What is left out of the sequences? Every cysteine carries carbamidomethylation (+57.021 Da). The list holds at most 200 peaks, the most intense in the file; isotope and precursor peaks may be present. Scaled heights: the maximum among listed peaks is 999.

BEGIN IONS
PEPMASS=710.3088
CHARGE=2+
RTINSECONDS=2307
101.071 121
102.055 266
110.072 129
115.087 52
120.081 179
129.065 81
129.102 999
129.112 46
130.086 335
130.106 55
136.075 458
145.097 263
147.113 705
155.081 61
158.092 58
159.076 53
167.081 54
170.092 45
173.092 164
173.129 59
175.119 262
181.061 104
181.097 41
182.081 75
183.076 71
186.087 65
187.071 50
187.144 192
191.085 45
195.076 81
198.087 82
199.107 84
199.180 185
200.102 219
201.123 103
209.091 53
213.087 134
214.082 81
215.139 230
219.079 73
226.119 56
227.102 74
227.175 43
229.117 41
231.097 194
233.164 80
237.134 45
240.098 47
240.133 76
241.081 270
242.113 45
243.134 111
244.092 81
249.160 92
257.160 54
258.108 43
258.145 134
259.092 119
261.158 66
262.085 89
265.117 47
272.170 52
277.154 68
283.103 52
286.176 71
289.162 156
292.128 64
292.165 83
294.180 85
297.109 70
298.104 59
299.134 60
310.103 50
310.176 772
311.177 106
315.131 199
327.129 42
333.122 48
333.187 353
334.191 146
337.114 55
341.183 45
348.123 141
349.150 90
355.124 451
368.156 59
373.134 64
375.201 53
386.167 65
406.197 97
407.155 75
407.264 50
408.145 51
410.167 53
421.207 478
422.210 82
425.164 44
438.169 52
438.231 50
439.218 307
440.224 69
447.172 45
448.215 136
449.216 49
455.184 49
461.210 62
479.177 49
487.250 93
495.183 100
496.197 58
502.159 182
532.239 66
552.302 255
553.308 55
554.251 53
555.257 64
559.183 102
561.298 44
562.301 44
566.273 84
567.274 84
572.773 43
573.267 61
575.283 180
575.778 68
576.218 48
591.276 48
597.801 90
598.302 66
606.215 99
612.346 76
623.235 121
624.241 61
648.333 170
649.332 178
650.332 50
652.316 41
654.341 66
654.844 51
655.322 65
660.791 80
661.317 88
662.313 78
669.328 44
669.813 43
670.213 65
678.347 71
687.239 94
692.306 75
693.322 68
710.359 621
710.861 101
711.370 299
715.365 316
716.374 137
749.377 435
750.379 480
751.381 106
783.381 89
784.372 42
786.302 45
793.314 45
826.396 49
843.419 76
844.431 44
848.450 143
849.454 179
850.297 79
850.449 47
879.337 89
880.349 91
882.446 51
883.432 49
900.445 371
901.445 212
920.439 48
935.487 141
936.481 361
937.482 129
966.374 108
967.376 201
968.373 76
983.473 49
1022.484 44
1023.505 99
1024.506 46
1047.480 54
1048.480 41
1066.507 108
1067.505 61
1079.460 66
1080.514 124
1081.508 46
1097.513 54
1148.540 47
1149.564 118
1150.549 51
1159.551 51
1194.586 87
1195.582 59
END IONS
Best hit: EENM[Oxidation]GQYIEYK
Confidence: 99%
Calculated monoisotopic mass: 1418.6024 Da; Bond coverage: 9 of 10; Protein match: 15-hydroxyprostaglandin dehydrogenase [NAD(+)] (HPGD, P15428); Position in protein: 197-207; Neutral mass: 1418.603 Da
Fragment annotation: imm. Q (101.071) | a1 (102.055) | y1-H2O (129.102) | y1-NH3 (130.086) | y1-H2O iso1 (130.106) | imm. Y (136.075) | y1 (147.113) | a2 (231.097) | b2-H2O (241.081) | b2 (259.092) | y2-H2O (292.165) | y2 (310.176) | y2 iso1 (311.177) | int M[Oxidation]GQ (333.122) | int GQY (349.150) | b3-H2O (355.124) | b3 (373.134) | int YIE (406.197) | y3-H2O (421.207) | y3-H2O iso1 (422.210) | y3 (439.218) | y3 iso1 (440.224) | b4-H2O (502.159) | y4 (552.302) | y4 iso1 (553.308) | b5-H2O (559.183) | b6-H2O (687.239) | y5 (715.365) | y5 iso1 (716.374) | y6-NH3 (826.396) | y6 (843.419) | b7-H2O (850.297) | y7 (900.445) | y7 iso1 (901.445) | y8 (1047.480) | y8 iso1 (1048.480)

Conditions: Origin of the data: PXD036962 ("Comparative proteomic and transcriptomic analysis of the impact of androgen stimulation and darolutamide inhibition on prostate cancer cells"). This sample is of Homo sapiens origin. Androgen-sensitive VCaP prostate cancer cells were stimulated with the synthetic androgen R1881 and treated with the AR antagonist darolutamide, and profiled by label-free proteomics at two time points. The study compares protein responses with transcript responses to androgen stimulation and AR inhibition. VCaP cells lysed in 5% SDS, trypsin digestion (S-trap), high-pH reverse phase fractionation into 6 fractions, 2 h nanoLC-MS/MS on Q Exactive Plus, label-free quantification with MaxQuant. Conditions of this sample: strain: VCaP; material: prostate cancer cell line. The proteins underwent trypsin digestion. How were the spectra acquired? On Q Exactive Plus, using HCD.